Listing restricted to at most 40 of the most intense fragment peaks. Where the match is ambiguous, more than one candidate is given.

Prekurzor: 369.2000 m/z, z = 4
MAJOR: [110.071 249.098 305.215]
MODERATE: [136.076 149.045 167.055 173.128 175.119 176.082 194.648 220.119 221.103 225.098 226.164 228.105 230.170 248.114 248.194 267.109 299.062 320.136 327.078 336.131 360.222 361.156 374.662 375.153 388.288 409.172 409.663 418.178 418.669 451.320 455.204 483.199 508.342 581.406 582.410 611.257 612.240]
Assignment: QHAYEHSLGK(+304.21)
Confidence in the match: 55%
Observed mass: 1472.771 Da
Explained peaks: 110.071 immonium H; 136.076 immonium Y; 225.098 internal-HS; 226.164 y1^2; 248.114 b2-H2O; 249.098 b2-NH3; 267.109 internal-EH; 305.215 whole tag; 320.136 b3-NH3; 374.662 b6-H2O^2; 375.153 b6-NH3^2; 418.178 b7-H2O^2; 418.669 b7-NH3^2; 451.320 y1; 483.199 b4-NH3; 508.342 y2; 611.257 b5-H2O; 612.240 b5-NH3

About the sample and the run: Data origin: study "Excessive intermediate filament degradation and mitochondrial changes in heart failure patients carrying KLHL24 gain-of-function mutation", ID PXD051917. Derived from Homo sapiens. Peptides were produced with trypsin as the protease. The mass spectrometer used was Orbitrap Exploris 480, with HCD as the fragmentation method.